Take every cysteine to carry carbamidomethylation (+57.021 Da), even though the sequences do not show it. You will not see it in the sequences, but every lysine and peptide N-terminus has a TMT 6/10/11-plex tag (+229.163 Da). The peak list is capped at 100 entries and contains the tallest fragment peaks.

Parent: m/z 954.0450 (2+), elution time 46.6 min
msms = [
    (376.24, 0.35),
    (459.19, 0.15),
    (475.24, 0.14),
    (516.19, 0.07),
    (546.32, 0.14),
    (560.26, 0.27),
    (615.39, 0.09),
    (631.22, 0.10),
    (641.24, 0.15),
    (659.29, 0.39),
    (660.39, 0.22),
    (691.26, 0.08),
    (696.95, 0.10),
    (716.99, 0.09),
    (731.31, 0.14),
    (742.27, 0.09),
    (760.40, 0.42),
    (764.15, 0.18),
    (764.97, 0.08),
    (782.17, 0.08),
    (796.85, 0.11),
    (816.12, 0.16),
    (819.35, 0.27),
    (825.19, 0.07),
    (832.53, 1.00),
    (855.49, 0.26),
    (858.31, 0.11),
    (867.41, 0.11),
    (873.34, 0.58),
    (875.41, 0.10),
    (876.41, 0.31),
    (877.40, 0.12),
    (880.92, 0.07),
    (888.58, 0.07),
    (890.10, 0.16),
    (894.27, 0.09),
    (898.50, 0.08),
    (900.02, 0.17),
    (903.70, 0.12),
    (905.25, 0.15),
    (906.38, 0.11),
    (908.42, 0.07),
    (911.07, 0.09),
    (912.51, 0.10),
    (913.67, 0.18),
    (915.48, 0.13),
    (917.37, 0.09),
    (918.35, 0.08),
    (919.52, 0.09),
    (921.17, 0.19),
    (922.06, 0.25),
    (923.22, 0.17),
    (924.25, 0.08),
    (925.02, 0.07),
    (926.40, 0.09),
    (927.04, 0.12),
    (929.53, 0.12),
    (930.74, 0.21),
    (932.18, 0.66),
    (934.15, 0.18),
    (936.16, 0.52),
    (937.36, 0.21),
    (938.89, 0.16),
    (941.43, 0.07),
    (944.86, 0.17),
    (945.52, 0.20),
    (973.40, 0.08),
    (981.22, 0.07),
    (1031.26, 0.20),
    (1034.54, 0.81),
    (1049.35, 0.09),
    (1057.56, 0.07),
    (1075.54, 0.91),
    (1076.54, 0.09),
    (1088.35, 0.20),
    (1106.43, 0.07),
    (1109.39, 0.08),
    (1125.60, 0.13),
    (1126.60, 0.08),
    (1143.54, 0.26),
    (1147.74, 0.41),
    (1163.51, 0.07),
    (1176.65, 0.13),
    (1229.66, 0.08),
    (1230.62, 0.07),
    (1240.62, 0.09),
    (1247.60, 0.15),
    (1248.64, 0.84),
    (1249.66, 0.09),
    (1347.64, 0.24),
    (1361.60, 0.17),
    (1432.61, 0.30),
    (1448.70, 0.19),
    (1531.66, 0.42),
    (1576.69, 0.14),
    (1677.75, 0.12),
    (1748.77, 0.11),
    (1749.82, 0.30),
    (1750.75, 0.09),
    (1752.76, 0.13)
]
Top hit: TQTVTLSDTANAVK
Confidence in the match: 0.99
Alternative assignments: -
Chemical formula: C76[13C]8H145N19[15N]2O28; Theoretical neutral mass: 1906.0777 Da; Error: -1.2 ppm; Explained intensity: 49%; Backbone bonds with an ion: 12 of 13; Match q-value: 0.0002
What each peak is:
m/z 376.24: y1 +K
m/z 475.24: y2 +V
m/z 546.32: y3 +A
m/z 660.39: y4 +N
m/z 731.31: y5 +A
m/z 832.53: y6 +T
m/z 1034.54: y8 +SD
m/z 1147.74: y9 +L
m/z 1248.64: y10 +T
m/z 1347.64: y11 +V
m/z 1448.70: y12 +T
m/z 1576.69: y13 +Q
m/z 459.19: b2 +TQ
m/z 560.26: b3 +T
m/z 659.29: b4 +V
m/z 760.40: b5 +T
m/z 873.34: b6 +L
m/z 1075.54: b8 +SD
m/z 1176.65: b9 +T
m/z 1247.60: b10 +A
m/z 1361.60: b11 +N
m/z 1432.61: b12 +A
m/z 1531.66: b13 +V
m/z 641.24: b4-H2O
m/z 855.49: b6-H2O
m/z 1057.56: b8-H2O
m/z 1229.66: b10-H2O
m/z 944.86: parent-H2O^2+
m/z 1076.54: b8 iso1
m/z 1249.66: y10 iso1

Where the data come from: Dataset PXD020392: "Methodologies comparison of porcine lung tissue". Species sampled: Sus scrofa domesticus. Experimental condition: material: lung tissue; tmt mix: control and hydrogen sulfide inhalation lung samples; fraction: fraction 4. Proteins were digested with trypsin. Spectra were acquired by CID fragmentation; the instrument was Orbitrap Fusion Lumos. Low-resolution MS/MS; allow 0.5 m/z on fragment masses.